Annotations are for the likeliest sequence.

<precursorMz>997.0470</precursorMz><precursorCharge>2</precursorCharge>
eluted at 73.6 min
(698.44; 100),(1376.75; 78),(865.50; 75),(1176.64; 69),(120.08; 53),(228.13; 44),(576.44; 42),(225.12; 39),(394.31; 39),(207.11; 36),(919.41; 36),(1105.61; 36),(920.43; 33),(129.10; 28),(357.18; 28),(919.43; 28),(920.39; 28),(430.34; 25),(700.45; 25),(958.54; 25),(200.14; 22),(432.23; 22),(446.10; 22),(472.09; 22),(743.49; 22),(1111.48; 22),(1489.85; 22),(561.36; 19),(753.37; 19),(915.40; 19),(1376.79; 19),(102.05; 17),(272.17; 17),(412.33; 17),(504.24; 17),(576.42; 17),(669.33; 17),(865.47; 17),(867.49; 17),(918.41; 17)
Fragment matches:
958.54 → y(9)+
1105.61 → y(10)+ +F
1176.64 → y(11)+ +A
1376.75 → y(13)+ +SL
1489.85 → y(14)+ +I
228.13 → b(2)+ +NL
357.18 → b(3)+ +E
504.24 → b(4)+ +F
200.14 → a(2)+
102.05 → E immonium
120.08 → F immonium
ID: NLEFISLAFNSLTGTIPR
Assignment confidence: 0.90
Alternatives: none close
Mods: none
Formula: C91H145N23O27
Calculated monoisotopic mass: 1992.0680 Da
Precursor mass error: +5.7 ppm
Explained intensity: 33%
Backbone bonds with an ion: 7 of 17
Stretches of unproven order: N1-L2, S6-L7, N10-R18

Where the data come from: Sample origin: Cannabis sativa. Protease used: trypsin. The measurements used TripleTOF 6600 as the mass spectrometer and CID for fragmentation.